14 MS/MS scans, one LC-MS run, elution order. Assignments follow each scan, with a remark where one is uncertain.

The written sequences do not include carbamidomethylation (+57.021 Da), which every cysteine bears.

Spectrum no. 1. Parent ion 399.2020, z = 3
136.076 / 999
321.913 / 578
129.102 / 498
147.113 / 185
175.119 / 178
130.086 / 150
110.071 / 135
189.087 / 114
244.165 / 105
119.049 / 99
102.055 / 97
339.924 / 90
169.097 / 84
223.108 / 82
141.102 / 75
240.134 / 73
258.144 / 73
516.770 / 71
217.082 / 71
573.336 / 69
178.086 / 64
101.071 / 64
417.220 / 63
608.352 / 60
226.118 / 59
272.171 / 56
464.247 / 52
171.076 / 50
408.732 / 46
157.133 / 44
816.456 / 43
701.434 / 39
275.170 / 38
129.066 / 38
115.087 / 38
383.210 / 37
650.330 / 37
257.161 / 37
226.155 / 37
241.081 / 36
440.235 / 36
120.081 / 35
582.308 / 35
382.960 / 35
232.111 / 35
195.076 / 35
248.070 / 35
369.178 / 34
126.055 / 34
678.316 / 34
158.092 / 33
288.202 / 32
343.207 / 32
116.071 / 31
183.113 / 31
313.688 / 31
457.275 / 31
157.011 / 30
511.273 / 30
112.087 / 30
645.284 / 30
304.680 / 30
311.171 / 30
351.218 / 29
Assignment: YSEDKANLQK
How sure: firm, 99%
Annotation: 101.071 Q immonium; 102.055 E immonium; 129.102 y1-H2O; 130.086 y1-NH3; 136.076 Y immonium; 147.113 y1; 223.108 a2; 257.161 y2-H2O; 258.144 y2-NH3; 275.170 y2; 351.218 y6 2+; 408.732 y7 2+; 464.247 y8-H2O 2+; 516.770 y9 2+; 573.336 y5; 701.434 y6; 816.456 y7

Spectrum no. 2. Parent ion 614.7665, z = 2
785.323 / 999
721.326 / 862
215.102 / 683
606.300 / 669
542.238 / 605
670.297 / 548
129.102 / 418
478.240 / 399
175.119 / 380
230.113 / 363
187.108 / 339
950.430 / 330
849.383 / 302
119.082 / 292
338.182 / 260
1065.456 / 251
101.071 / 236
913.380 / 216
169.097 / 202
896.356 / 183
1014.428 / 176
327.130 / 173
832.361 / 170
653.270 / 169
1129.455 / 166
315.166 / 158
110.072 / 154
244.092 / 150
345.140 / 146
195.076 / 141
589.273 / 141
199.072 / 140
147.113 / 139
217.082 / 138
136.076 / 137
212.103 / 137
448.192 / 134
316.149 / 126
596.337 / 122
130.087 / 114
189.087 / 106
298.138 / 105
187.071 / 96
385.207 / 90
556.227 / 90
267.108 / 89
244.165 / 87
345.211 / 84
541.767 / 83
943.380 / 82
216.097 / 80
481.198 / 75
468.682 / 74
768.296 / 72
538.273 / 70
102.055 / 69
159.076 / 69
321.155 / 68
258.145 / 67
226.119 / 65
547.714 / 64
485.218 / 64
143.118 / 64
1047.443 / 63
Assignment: VDTQDQGM[Oxidation]YR
How sure: firm, 99%
Annotation: 101.071 Q immonium; 136.076 Y immonium; 175.119 y1; 187.108 a2; 189.087 internal DT-CO; 199.072 internal DT-H2O; 212.103 internal TQ-H2O; 215.102 b2; 216.097 internal QD-CO; 217.082 internal DT; 230.113 internal TQ; 244.092 internal QD; 298.138 b3-H2O; 316.149 b3; 321.155 y2-NH3; 327.130 internal DTQ-H2O; 338.182 y2; 345.140 internal DTQ; 448.192 y7-H2O 2+; 478.240 y4-CH4SO; 485.218 y3; 542.238 y4; 556.227 y9-H2O 2+; 606.300 y5-CH4SO; 653.270 y5-NH3; 670.297 y5; 721.326 y6-CH4SO; 768.296 y6-NH3; 785.323 y6; 849.383 y7-CH4SO; 896.356 y7-NH3; 913.380 y7; 950.430 y8-CH4SO; 1014.428 y8; 1065.456 y9-CH4SO; 1129.455 y9

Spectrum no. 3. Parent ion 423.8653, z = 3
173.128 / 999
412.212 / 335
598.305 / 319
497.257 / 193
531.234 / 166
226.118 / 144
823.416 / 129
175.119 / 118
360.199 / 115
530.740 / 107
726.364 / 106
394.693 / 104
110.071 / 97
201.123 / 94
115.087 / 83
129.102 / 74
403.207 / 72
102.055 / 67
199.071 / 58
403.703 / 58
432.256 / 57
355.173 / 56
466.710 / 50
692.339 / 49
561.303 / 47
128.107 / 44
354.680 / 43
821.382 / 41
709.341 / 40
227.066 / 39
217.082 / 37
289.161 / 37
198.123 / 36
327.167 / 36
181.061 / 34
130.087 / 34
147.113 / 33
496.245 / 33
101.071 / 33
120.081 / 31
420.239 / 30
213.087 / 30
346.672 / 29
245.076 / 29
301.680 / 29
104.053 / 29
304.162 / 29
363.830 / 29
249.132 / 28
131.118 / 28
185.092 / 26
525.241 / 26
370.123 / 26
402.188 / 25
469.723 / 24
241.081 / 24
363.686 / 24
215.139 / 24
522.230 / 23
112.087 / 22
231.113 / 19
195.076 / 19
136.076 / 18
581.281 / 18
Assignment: MEGEPPPVEER
How sure: good, 90%
Annotation: 104.053 M immonium; 175.119 y1; 354.680 y6-H2O 2+; 355.173 y6-NH3 2+; 363.686 y6 2+; 403.207 y7-H2O 2+; 403.703 y7-NH3 2+; 412.212 y7 2+; 709.341 y6-NH3; 726.364 y6; 823.416 y7

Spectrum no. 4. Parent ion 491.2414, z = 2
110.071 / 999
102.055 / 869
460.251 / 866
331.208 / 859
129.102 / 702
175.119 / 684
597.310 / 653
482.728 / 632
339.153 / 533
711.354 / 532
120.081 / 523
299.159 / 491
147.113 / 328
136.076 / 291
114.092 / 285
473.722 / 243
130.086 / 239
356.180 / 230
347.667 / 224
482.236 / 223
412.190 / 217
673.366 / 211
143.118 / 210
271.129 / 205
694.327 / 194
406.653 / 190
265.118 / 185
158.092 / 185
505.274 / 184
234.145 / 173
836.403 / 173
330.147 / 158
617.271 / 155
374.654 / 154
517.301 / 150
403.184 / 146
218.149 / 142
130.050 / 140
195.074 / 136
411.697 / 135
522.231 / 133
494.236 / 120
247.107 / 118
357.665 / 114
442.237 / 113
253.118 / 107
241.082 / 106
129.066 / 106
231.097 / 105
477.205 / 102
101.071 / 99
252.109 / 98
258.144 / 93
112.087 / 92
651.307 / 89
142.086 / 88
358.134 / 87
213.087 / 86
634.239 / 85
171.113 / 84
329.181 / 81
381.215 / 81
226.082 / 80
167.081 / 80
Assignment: TPEGHGEVR
How sure: good, 85%
Annotation: 102.055 E immonium; 110.071 H immonium; 112.087 R-NH3 immonium; 158.092 y1-NH3; 171.113 a2; 175.119 y1; 252.109 internal GHG; 299.159 y5 2+; 442.237 y4-H2O; 460.251 y4; 482.236 p-H2O 2+; 482.728 p-NH3 2+; 494.236 a5; 522.231 b5; 597.310 y5

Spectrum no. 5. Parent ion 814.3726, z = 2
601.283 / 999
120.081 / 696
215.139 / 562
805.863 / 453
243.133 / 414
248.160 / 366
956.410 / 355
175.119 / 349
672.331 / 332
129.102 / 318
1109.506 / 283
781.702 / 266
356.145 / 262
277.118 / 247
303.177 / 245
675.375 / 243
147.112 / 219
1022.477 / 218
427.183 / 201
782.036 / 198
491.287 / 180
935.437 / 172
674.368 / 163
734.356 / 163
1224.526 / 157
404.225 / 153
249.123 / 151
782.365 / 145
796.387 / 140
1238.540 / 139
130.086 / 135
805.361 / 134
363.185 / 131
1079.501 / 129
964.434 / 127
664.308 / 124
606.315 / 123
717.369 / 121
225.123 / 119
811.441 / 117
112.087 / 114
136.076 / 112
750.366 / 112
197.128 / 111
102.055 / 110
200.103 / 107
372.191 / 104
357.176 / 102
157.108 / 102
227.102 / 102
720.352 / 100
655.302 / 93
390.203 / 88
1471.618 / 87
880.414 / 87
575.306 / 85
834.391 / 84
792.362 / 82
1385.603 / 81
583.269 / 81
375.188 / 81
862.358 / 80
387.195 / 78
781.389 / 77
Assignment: RVAETDYEMETQR
How sure: firm, 99%
Annotation: 102.055 E immonium; 112.087 R-NH3 immonium; 136.076 Y immonium; 157.108 y1-H2O; 175.119 y1; 303.177 y2; 387.195 y3-NH3; 404.225 y3; 655.302 b6-NH3; 664.308 y5; 672.331 b6; 805.361 p-H2O 2+; 805.863 p-NH3 2+; 956.410 y7; 964.434 b8; 1224.526 b10

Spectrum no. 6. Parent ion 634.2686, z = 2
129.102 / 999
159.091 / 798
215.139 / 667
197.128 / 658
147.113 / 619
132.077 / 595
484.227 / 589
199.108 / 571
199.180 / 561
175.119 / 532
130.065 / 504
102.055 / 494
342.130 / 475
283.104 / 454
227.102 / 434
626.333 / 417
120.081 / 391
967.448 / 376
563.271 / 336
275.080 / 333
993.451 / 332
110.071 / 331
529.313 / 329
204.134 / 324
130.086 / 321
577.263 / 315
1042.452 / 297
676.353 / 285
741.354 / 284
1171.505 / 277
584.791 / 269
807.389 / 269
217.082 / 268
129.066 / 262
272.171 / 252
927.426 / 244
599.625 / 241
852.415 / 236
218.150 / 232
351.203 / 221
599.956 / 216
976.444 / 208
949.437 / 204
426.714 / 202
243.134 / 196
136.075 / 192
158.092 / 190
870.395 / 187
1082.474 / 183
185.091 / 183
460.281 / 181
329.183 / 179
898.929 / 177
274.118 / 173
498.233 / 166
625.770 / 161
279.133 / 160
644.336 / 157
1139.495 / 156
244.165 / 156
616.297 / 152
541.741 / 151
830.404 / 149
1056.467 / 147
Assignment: NCGEMSEIEAK
How sure: good, 90%
Annotation: 102.055 E immonium; 129.102 y1-H2O; 130.086 y1-NH3; 147.113 y1; 218.150 y2; 275.080 b2; 329.183 y3-H2O; 460.281 y4; 676.353 y6; 807.389 y7; 976.444 y9-NH3; 993.451 y9

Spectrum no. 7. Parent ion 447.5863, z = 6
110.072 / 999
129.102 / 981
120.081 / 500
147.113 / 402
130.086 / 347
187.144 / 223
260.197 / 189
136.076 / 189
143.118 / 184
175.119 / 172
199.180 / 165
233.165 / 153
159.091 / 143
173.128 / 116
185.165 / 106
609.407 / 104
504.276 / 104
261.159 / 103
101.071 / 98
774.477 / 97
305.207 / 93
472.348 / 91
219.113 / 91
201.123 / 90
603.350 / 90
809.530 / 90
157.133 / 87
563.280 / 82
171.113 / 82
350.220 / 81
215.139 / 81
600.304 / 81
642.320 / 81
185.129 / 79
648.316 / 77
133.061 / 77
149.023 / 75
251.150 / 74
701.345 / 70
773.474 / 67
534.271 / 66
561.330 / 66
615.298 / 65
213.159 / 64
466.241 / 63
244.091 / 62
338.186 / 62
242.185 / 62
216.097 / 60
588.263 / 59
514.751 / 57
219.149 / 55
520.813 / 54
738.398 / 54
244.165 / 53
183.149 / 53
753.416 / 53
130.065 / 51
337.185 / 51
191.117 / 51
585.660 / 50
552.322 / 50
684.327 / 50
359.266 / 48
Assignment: ILKDQDTLSQHGIHDGLTVHLVIK
How sure: good, 90%
Annotation: 101.071 Q immonium; 110.072 H immonium; 129.102 y1-H2O; 130.086 y1-NH3; 147.113 y1; 199.180 a2; 242.185 y2-H2O; 260.197 y2; 305.207 y5 2+; 350.220 internal VHL; 359.266 y3; 466.241 internal LSQH; 472.348 y4; 609.407 y5; 809.530 y7

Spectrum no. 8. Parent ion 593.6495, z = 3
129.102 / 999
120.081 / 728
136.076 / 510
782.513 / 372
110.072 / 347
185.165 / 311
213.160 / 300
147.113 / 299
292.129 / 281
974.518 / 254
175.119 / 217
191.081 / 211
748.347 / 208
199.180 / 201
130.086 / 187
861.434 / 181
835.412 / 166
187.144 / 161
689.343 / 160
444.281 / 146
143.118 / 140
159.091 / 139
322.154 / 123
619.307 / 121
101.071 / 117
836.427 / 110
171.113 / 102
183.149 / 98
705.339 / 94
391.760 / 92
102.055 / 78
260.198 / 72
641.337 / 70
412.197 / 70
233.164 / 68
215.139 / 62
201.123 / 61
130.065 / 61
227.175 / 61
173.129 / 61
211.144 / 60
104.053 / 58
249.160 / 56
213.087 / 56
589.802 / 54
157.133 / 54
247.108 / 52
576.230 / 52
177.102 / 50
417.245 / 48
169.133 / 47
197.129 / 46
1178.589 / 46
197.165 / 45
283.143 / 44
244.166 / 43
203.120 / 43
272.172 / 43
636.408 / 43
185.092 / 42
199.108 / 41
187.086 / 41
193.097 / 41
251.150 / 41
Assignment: no reliable match

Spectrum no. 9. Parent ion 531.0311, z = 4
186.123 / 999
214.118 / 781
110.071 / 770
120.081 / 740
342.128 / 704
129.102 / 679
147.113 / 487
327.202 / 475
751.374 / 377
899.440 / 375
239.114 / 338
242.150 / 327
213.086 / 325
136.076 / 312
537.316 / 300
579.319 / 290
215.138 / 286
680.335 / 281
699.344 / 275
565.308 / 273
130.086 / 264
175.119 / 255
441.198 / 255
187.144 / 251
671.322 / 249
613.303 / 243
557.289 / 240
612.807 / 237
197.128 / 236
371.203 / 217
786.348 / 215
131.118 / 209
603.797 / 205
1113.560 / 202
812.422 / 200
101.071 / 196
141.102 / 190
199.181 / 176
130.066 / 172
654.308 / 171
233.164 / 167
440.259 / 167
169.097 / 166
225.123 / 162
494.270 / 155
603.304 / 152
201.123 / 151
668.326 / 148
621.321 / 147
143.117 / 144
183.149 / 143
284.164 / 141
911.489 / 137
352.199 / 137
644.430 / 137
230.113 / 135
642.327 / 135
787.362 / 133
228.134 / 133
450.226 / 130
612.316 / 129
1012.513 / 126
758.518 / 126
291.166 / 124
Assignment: NVIPDEVLQTLLDHYSHK
How sure: firm, 99%
Annotation: 101.071 Q immonium; 110.071 H immonium; 129.102 y1-H2O; 130.086 y1-NH3; 136.076 Y immonium; 147.113 y1; 186.123 a2; 214.118 b2; 327.202 b3; 342.128 internal PDE; 371.203 y3; 441.198 internal PDEV; 450.226 y7 2+; 557.289 y9 2+; 612.316 y10-H2O 2+; 612.807 y10-NH3 2+; 613.303 y10-NH3 2+ 13C; 621.321 y10 2+; 654.308 y5-NH3; 668.326 b6; 671.322 y5; 786.348 y6; 899.440 y7; 1012.513 y8; 1113.560 y9

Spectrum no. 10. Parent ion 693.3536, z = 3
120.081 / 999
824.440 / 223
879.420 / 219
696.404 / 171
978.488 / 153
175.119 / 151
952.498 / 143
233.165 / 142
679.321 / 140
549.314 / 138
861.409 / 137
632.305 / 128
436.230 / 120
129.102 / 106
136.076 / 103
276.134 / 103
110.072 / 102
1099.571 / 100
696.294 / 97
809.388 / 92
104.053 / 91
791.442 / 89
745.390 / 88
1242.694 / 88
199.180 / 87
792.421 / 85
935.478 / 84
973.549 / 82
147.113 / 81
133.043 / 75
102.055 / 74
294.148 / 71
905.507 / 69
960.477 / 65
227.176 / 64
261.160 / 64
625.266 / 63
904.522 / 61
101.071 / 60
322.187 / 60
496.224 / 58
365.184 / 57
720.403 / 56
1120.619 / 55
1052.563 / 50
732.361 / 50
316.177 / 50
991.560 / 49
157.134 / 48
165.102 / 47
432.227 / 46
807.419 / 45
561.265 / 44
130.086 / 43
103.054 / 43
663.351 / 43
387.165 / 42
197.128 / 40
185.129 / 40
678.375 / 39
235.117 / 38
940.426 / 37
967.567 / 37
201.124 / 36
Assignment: LLVEHQAISFMLAEMAM[Oxidation]K
How sure: firm, 99%
Annotation: 101.071 Q immonium; 102.055 E immonium; 104.053 M immonium; 110.072 H immonium; 120.081 F immonium; 129.102 y1-H2O; 130.086 y1-NH3; 147.113 y1; 199.180 a2; 227.176 b2; 294.148 y2; 365.184 y3; 432.227 y4-CH4SO; 496.224 y4; 561.265 y5-CH4SO; 625.266 y5; 632.305 y6-CH4SO; 720.403 b6; 745.390 y7-CH4SO; 791.442 b7; 809.388 y7; 904.522 b8; 940.426 y8; 973.549 b9-H2O; 991.560 b9; 1120.619 b10-H2O

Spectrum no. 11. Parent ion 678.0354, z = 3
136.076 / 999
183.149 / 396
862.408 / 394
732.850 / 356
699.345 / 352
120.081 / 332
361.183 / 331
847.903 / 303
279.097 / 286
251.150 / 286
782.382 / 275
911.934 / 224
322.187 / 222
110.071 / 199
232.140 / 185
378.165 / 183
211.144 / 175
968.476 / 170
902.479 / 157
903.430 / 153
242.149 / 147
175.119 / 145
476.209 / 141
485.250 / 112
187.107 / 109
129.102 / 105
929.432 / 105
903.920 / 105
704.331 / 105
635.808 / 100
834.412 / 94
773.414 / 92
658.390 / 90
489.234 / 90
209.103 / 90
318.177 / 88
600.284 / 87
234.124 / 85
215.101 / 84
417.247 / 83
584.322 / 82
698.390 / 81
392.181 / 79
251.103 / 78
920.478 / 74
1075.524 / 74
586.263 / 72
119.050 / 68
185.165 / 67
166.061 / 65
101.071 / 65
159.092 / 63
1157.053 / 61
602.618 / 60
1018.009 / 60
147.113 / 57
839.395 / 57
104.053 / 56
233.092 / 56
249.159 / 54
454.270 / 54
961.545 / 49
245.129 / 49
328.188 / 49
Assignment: KPEVPFFGPLFDGAIVNGK
How sure: good, 90%
Annotation: 120.081 F immonium; 129.102 y1-H2O; 147.113 y1; 187.107 y2-NH3; 318.177 y3; 417.247 y4; 454.270 b4; 658.390 y7; 698.390 b6; 773.414 y8; 902.479 b8; 920.478 y9

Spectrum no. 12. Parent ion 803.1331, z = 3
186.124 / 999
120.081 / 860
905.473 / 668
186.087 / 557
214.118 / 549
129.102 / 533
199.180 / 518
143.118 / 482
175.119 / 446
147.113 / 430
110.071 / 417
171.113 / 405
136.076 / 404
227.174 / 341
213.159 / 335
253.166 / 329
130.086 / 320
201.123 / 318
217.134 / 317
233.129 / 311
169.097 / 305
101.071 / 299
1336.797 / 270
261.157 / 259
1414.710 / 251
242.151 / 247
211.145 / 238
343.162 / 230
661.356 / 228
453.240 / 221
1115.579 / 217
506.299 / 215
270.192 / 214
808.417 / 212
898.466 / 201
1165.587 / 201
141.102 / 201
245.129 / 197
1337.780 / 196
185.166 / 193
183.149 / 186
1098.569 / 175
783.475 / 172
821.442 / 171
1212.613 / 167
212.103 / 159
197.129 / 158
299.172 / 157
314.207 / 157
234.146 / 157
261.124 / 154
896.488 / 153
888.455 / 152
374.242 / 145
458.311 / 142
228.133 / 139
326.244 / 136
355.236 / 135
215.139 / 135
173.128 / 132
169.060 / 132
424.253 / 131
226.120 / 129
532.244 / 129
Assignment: LLQTVLVLLTTNTVVHDEALSK
How sure: good, 90%
Annotation: 101.071 Q immonium; 110.071 H immonium; 129.102 y1-H2O; 130.086 y1-NH3; 147.113 y1; 199.180 a2; 201.123 y4-NH3 2+; 227.174 b2; 234.146 y2; 355.236 b3; 898.466 y8; 1098.569 y10; 1212.613 y11; 1414.710 y13

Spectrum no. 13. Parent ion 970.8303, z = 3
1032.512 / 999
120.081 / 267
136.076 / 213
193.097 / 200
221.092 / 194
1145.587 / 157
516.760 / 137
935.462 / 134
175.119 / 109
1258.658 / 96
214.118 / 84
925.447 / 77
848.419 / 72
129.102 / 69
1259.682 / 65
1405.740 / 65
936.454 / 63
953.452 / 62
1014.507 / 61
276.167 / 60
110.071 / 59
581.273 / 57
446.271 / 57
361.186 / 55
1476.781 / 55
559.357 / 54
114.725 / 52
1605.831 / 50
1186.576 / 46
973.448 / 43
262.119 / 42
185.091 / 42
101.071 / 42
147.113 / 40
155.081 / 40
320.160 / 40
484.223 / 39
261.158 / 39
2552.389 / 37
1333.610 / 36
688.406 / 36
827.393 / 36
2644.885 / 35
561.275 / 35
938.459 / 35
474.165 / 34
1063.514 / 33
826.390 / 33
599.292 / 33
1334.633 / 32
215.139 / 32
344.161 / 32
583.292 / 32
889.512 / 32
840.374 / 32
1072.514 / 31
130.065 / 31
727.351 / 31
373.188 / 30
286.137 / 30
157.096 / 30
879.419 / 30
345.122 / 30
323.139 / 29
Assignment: GYVNFVNEVFHQAFLLPSCEIAVTR
How sure: firm, 99%
Annotation: 101.071 Q immonium; 110.071 H immonium; 120.081 F immonium; 136.076 Y immonium; 157.096 internal PS-CO; 175.119 y1; 185.091 internal PS; 193.097 a2; 214.118 internal VN; 221.092 b2; 261.158 internal FL; 262.119 internal NF; 276.167 y2; 320.160 b3; 345.122 internal PSC; 361.186 internal VNF; 446.271 y4; 474.165 internal PSCE; 516.760 y9 2+; 559.357 y5; 581.273 b5; 688.406 y6; 848.419 y7; 935.462 y8; 1014.507 y9-H2O; 1032.512 y9; 1145.587 y10; 1258.658 y11; 1405.740 y12; 1476.781 y13

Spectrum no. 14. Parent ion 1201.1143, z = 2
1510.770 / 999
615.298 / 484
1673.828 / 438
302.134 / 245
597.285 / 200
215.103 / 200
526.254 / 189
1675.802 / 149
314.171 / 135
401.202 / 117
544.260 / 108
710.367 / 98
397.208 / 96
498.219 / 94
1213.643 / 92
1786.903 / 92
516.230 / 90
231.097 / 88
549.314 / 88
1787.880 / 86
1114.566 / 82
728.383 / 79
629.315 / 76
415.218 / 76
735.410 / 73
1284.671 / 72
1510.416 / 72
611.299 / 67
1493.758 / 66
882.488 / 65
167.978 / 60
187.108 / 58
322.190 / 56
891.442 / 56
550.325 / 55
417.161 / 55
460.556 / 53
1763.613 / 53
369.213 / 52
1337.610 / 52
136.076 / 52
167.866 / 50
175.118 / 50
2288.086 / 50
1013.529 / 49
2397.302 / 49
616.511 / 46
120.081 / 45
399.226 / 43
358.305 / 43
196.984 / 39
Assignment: DVVTEAIYPEAVTMFSVNLFR
How sure: firm, 99%
Annotation: 120.081 F immonium; 136.076 Y immonium; 175.118 y1; 187.108 a2; 215.103 b2; 231.097 internal TE; 302.134 internal TEA; 314.171 b3; 322.190 y2; 397.208 b4-H2O; 401.202 internal VTEA; 415.218 b4; 526.254 b5-H2O; 544.260 b5; 549.314 y4; 597.285 b6-H2O; 615.298 b6; 710.367 b7-H2O; 728.383 b7; 735.410 y6; 882.488 y7; 891.442 b8; 1013.529 y8; 1114.566 y9; 1213.643 y10; 1284.671 y11; 1493.758 y13-NH3; 1510.770 y13; 1673.828 y14; 1786.903 y15

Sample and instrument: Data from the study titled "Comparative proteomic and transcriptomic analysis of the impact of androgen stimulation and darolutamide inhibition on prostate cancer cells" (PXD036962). The biological material was derived from Homo sapiens. Sample conditions: strain: VCaP; material: prostate cancer cell line. Enzyme used for proteolysis: trypsin. Setup: Q Exactive Plus, HCD.